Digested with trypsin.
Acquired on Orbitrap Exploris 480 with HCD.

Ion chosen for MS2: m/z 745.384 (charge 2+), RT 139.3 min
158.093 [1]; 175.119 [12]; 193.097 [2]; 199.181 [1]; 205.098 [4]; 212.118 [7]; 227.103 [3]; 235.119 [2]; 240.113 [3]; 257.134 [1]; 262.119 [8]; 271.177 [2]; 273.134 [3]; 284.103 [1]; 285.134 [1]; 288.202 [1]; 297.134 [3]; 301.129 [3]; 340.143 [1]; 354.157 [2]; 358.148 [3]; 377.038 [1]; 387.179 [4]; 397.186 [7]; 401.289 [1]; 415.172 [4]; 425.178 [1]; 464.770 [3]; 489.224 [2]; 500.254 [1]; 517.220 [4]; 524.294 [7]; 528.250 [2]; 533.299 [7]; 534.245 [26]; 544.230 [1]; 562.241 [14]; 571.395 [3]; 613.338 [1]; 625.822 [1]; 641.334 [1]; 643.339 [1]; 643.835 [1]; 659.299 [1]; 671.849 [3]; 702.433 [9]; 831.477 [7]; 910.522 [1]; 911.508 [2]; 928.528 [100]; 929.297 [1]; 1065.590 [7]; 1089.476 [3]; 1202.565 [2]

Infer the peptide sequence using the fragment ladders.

Neutral mass 1488.753 Da (precursor m/z 745.384, 2+).

y series | from C-terminus | start H2O + H+ (19.018):
y1 175.119: +156.101 = R
y2 288.202: +113.083 = L/I
y3 401.289: +113.087 = L/I
y5 571.395: +170.106 = a gap (could be A + V, or G + L/I, in either order)
y6 702.433: +131.038 = M
y7 831.477: +129.044 = E
y8 928.528: +97.051 = P
y9 1065.590: +137.062 = H
The last y ion falls 424.17 short of MH+, which corresponds to residues not identified by this step

Series: b; read from: N-terminus; start: a proton (1.007):
b2 205.098: +204.091 = a gap (could be F + G, in either order)
b3 262.119: +57.021 = G
b4 425.178: +163.059 = Y
b5 562.241: +137.063 = H
b6 659.299: +97.058 = P
b? 1089.476: +430.177 = residues not identified by this step
b? 1202.565: +113.089 = L/I
Remainder from the last b ion to MH+ minus water: 269.19 = a gap (could be L/I + R, in either order)

That gives <204.091>GYHPEM<170.106>LLR; these steps do not settle the rest. Leu and Ile weigh the same, so both are written L.

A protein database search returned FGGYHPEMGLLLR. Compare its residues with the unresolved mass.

FG accounts for the 204.091 gap (calc. 204.090).
GL accounts for the 170.106 gap (calc. 170.106).
Peptide mass: 1488.755 Da (calculated).

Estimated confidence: 99%
Fragment ions:
* 158.093 = y1-NH3
* 175.119 = y1
* 205.098 = b2
* 227.103 = internal PE
* 235.119 = internal HP
* 262.119 = b3
* 271.177 = y2-NH3
* 273.134 = internal YH-CO
* 288.202 = y2
* 301.129 = internal YH
* 358.148 = internal GYH
* 397.186 = a4
* 401.289 = y3
* 415.172 = internal GGYH
* 425.178 = b4
* 464.770 = y8++
* 524.294 = y9-H2O++
* 528.250 = internal PEMGL
* 533.299 = y9++
* 534.245 = a5
* 544.230 = b5-H2O
* 562.241 = b5
* 571.395 = y5
* 641.334 = internal PEMGLL
* 643.339 = y11++
* 643.835 = y11++ isotope
* 659.299 = b6
* 671.849 = y12++
* 702.433 = y6
* 831.477 = y7
* 910.522 = y8-H2O
* 911.508 = y8-NH3
* 928.528 = y8
* 1065.590 = y9
* 1089.476 = b10
* 1202.565 = b11